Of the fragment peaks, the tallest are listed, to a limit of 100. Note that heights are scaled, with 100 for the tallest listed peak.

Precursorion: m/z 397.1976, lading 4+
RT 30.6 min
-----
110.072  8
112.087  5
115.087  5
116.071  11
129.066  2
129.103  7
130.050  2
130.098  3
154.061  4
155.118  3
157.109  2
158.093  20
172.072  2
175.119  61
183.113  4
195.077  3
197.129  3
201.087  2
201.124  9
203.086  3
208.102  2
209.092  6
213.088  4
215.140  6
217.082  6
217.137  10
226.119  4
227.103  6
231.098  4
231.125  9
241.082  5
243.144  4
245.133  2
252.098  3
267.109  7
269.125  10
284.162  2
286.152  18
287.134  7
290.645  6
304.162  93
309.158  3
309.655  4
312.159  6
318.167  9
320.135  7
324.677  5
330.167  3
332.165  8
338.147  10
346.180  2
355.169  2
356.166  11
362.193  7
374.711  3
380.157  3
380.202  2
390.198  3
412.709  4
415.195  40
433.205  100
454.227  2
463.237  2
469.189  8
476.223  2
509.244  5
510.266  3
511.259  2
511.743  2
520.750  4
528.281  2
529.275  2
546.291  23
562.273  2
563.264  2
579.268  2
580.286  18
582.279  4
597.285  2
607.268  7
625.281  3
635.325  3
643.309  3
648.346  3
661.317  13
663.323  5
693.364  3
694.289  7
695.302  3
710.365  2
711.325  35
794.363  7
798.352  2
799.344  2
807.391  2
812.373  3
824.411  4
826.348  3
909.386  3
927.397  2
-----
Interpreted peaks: 110.07 [immonium H], 112.09 [immonium R-17], 157.11 [y1-18], 158.09 [y1-17], 175.12 [y1], 197.13 [internal IT-18], 201.09 [internal EA], 203.09 [internal AM], 208.10 [y3-18^2+], 215.14 [internal IT], 217.08 [internal TD], 217.14 [internal MI-28], 226.12 [b2-17], 243.14 [b2], 245.13 [internal MI], 267.11 [internal HE], 286.15 [y2-18], 287.13 [y2-17], 290.65 [b5^2+], 304.16 [y2], 309.16 [b8^3+], 312.16 [internal ITD-18], 320.14 [internal HEA-18], 330.17 [internal ITD], 338.15 [internal HEA], 346.18 [internal MIT], 356.17 [b6^2+], 362.19 [b3-18], 380.20 [b3], 412.71 [b7^2+], 415.20 [y3-18], 433.21 [y3], 454.23 [b8-18^2+], 463.24 [b8^2+], 469.19 [internal HEAM], 509.24 [b4], 511.74 [b9-18^2+], 520.75 [b9^2+], 528.28 [y4-18], 546.29 [y4], 562.27 [b5-18], 563.26 [b5-17], 580.29 [b5], 643.31 [y5-18], 661.32 [y5], 711.33 [b6], 807.39 [b7-17], 824.41 [b7]
Best candidate: NKHEAMITDLEER, almost certain
Mods: none | Chemical formula: C65H108N20O24S | Theoretical neutral mass: 1584.7566 Da | Mass error: +3.0 ppm | Intensity explained: 73% | Protein match: Myosin-9 (MYH9, P35579) | Position in protein: 1023-1035 | Neutral mass: 1584.761 Da | Order not shown by the fragments: N1-K2

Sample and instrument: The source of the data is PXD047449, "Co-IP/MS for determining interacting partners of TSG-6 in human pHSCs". The sample was obtained from Homo sapiens. Protease used: trypsin. Acquired on Orbitrap Fusion with HCD.